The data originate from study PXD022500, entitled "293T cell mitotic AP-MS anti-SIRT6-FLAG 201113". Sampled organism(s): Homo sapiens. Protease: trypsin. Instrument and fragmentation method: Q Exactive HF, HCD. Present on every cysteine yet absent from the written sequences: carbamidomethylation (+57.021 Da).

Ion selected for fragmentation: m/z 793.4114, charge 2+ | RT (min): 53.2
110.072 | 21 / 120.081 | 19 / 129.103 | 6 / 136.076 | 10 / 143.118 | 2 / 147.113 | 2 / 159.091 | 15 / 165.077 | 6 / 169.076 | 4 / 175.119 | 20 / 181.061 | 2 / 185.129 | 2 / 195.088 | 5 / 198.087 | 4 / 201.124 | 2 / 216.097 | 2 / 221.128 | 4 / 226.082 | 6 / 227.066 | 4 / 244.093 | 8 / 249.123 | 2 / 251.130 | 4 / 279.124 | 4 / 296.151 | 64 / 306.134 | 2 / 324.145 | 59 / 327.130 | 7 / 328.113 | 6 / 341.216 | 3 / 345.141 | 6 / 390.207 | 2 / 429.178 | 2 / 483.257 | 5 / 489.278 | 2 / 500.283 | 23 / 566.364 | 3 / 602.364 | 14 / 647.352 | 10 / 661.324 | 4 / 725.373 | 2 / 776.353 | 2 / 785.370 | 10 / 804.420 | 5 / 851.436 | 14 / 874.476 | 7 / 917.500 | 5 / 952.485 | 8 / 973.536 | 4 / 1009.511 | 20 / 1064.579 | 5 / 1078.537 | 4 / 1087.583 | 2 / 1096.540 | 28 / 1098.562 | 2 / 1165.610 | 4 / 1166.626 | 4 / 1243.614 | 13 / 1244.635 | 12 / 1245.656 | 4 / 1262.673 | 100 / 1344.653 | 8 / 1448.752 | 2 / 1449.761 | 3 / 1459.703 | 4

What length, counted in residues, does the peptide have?
14 residues.

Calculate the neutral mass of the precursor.
1584.808 Da, found by subtracting 1.00728 from the m/z and multiplying the difference by 2.

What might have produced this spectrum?
HWPTFISDIVGASR, 99%

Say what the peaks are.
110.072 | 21 immonium H / 120.081 | 19 immonium F / 129.103 | 6 n/a / 136.076 | 10 n/a / 143.118 | 2 n/a / 147.113 | 2 n/a / 159.091 | 15 immonium W / 165.077 | 6 n/a / 169.076 | 4 n/a / 175.119 | 20 y1 / 181.061 | 2 n/a / 185.129 | 2 n/a / 195.088 | 5 n/a / 198.087 | 4 GAS-H2O internal / 201.124 | 2 IS internal / 216.097 | 2 GAS internal / 221.128 | 4 TF-CO internal / 226.082 | 6 n/a / 227.066 | 4 n/a / 244.093 | 8 n/a / 249.123 | 2 TF internal / 251.130 | 4 n/a / 279.124 | 4 n/a / 296.151 | 64 a2 / 306.134 | 2 b2-H2O / 324.145 | 59 b2 / 327.130 | 7 n/a / 328.113 | 6 n/a / 341.216 | 3 IVGA internal / 345.141 | 6 n/a / 390.207 | 2 y4 / 429.178 | 2 n/a / 483.257 | 5 n/a / 489.278 | 2 y5 / 500.283 | 23 n/a / 566.364 | 3 n/a / 602.364 | 14 y6 / 647.352 | 10 n/a / 661.324 | 4 n/a / 725.373 | 2 n/a / 776.353 | 2 n/a / 785.370 | 10 n/a / 804.420 | 5 y8 / 851.436 | 14 n/a / 874.476 | 7 n/a / 917.500 | 5 y9 / 952.485 | 8 n/a / 973.536 | 4 n/a / 1009.511 | 20 n/a / 1064.579 | 5 y10 / 1078.537 | 4 n/a / 1087.583 | 2 n/a / 1096.540 | 28 n/a / 1098.562 | 2 n/a / 1165.610 | 4 y11 / 1166.626 | 4 n/a / 1243.614 | 13 n/a / 1244.635 | 12 n/a / 1245.656 | 4 y12-NH3 / 1262.673 | 100 y12 / 1344.653 | 8 n/a / 1448.752 | 2 y13 / 1449.761 | 3 n/a / 1459.703 | 4 n/a

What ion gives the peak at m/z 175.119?
m/z 175.119, ion y1, the last residue (R), charge 1+.

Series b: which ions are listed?
b2.

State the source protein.
Exportin-1 (XPO1, O14980), residues 145 to 158.

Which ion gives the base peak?
m/z 1262.673 is y12: the last 12 residues (PTFISDIVGASR), charge 1+.